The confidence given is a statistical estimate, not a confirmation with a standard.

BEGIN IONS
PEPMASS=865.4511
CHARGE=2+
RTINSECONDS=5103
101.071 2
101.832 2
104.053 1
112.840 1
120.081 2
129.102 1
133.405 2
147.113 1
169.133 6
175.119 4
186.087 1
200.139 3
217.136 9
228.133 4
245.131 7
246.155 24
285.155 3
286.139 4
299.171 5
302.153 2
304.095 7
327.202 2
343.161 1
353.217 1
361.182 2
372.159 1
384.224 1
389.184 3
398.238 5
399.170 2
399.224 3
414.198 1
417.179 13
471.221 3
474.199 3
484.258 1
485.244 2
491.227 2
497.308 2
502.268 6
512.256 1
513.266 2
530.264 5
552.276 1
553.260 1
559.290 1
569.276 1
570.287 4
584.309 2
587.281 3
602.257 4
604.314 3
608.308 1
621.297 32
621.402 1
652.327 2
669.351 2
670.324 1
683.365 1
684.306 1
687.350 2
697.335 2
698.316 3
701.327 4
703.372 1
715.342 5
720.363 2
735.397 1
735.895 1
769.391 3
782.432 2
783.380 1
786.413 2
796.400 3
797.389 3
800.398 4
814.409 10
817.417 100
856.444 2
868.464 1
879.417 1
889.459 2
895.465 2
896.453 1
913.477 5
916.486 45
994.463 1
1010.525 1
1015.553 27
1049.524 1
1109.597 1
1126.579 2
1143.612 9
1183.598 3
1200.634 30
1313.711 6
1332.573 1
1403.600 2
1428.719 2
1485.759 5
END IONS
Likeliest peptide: LMGDLGQVVPVPYDAR
Probability correct: 99%
Modified residues: none; Formula: C77H124N20O23S; Mass error: +0.4 ppm; Explained intensity: 84%; Bonds covered: 13 of 15; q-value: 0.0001; Species: Marchantia polymorpha; Precursor neutral mass: 1728.888 Da; Order not fixed by the main ion series: L1-M2, P12-Y13
Annotated peaks:
175.119 → y1 +R
246.155 → y2 +A
361.182 → y3 +D
621.297 → y5 +PY
720.363 → y6 +V
817.417 → y7 +P
916.486 → y8 +V
1015.553 → y9 +V
1143.612 → y10 +Q
1200.634 → y11 +G
1313.711 → y12 +L
1485.759 → y14 +GD
245.131 → b2 +LM
302.153 → b3 +G
417.179 → b4 +D
530.264 → b5 +L
587.281 → b6 +G
715.342 → b7 +Q
814.409 → b8 +V
913.477 → b9 +V
1010.525 → b10 +P
1109.597 → b11 +V
800.398 → y7-NH3
1126.579 → y10-NH3
1183.598 → y11-NH3
399.170 → b4-H2O
512.256 → b5-H2O
569.276 → b6-H2O
697.335 → b7-H2O
698.316 → b7-NH3
796.400 → b8-H2O
797.389 → b8-NH3
895.465 → b9-H2O
896.453 → b9-NH3
217.136 → a2
389.184 → a4
502.268 → a5
559.290 → a6
687.350 → a7
786.413 → a8
856.444 → prec-H2O^2
186.087 → internal GQ
200.139 → internal QV-CO
228.133 → internal QV
285.155 → internal GQV
286.139 → internal GDL
299.171 → internal LGQ
304.095 → internal MGD
327.202 → internal QVV
343.161 → internal GDLG
384.224 → internal GQVV
398.238 → internal LGQV
414.198 → internal DLGQ
101.071 → imm Q
104.053 → imm M

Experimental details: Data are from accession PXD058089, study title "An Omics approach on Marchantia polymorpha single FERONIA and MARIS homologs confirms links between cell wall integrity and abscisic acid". Organism(s): Marchantia polymorpha. The sample: run type: fraction series; material: thallus with rhizoids; pooled conditions: Tak-1, Tak-2, Mpfer-1, Mpmri-1; extract: strong cation exchange fractionation; fraction: SCX fraction 7. Protein cleavage by trypsin. Fragmentation by HCD; spectra measured on Q Exactive Plus.